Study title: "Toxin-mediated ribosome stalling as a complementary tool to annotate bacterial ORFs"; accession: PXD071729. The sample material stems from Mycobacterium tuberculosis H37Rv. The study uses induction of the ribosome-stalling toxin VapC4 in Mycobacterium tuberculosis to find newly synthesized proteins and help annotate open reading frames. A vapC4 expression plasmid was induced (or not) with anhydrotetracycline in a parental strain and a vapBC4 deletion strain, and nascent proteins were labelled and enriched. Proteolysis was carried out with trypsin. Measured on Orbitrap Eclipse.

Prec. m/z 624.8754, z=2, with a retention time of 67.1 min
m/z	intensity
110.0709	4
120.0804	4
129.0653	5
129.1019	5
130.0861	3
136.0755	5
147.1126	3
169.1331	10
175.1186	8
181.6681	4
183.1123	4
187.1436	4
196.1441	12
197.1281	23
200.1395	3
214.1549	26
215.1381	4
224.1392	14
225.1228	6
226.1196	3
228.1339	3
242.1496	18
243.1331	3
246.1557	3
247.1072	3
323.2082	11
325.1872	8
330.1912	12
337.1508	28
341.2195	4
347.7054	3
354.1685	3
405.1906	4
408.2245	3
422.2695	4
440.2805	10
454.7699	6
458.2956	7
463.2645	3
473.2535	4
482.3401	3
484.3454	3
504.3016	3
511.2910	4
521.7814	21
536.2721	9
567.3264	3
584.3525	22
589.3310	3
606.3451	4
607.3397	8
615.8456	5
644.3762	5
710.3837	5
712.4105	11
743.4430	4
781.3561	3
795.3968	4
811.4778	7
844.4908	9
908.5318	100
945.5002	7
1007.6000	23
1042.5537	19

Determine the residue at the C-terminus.
R = arginine.

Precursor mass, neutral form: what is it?
The neutral mass is 1247.736 Da, from (m/z − 1.00728) × 2.

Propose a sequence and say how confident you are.
QIVPVQPQLAR [0.99]

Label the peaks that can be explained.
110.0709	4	?
120.0804	4	?
129.0653	5	?
129.1019	5	?
130.0861	3	?
136.0755	5	?
147.1126	3	?
169.1331	10	int VP-CO
175.1186	8	y1
181.6681	4	?
183.1123	4	?
187.1436	4	?
196.1441	12	?
197.1281	23	int VP
200.1395	3	int VQ-CO
214.1549	26	a2
215.1381	4	?
224.1392	14	b2-H2O
225.1228	6	b2-NH3
226.1196	3	int QP
228.1339	3	int VQ
242.1496	18	b2
243.1331	3	?
246.1557	3	y2
247.1072	3	?
323.2082	11	b3-H2O
325.1872	8	int PVQ
330.1912	12	?
337.1508	28	?
341.2195	4	b3
347.7054	3	?
354.1685	3	?
405.1906	4	?
408.2245	3	?
422.2695	4	?
440.2805	10	?
454.7699	6	y8++
458.2956	7	?
463.2645	3	?
473.2535	4	?
482.3401	3	?
484.3454	3	?
504.3016	3	y9++
511.2910	4	?
521.7814	21	?
536.2721	9	?
567.3264	3	y5-NH3
584.3525	22	y5
589.3310	3	?
606.3451	4	?
607.3397	8	?
615.8456	5	?
644.3762	5	?
710.3837	5	?
712.4105	11	y6
743.4430	4	?
781.3561	3	?
795.3968	4	?
811.4778	7	y7
844.4908	9	?
908.5318	100	y8
945.5002	7	?
1007.6000	23	y9
1042.5537	19	?

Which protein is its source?
Conserved protein (Rv3040c, O53287), residues 249 to 259.

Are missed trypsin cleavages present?
None.

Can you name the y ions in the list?
y1, y2, y5, y6, y7, y8 and y9.